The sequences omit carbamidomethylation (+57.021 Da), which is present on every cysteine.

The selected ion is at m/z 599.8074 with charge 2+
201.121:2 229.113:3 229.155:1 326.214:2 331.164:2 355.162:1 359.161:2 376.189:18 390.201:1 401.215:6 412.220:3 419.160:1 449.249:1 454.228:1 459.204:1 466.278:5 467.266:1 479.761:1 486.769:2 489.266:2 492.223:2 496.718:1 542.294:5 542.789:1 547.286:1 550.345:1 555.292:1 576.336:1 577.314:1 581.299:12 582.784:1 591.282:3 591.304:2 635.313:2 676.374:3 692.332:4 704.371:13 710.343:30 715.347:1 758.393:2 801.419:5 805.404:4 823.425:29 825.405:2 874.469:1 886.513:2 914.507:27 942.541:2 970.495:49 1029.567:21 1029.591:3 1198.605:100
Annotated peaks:
* 201.12 = a2
* 376.19 = b3
* 390.20 = int. FLE
* 412.22 = y6^2+
* 449.25 = y3-NH3
* 466.28 = y3
* 489.27 = b4
* 542.29 = y8^2+
* 581.30 = y4
* 591.30 = precursor-NH3^2+
* 692.33 = y5-H2O
* 710.34 = y5
* 805.40 = y6-H2O
* 823.43 = y6
* 970.50 = y7
* 1198.61 = precursor
Leading candidate: DLFLEDYKR, probability 99%
Mods: none; Precursor mass error: -2.3 ppm; Share of listed intensity explained: 68%; Backbone bonds with an ion: 6 of 8; Protein: Glutamate decarboxylase (Amuc_0372, B2UN99); Location: 433-441; Species: Akkermansia muciniphila; Precursor neutral mass: 1197.600 Da; Termini: one end was not made by the enzyme; Residues whose order the peaks leave open: Y7-R9

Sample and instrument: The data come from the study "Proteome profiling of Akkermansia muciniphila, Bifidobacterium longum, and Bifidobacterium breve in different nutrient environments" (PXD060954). Taxonomy: Akkermansia muciniphila ATCC BAA-835. Sample details: strain: ATCC BAA-835; treatment: monoculture; medium: BHI base medium; material: cell pellet; time: 24 h. Proteolysis: trypsin. Recorded on timsTOF Pro.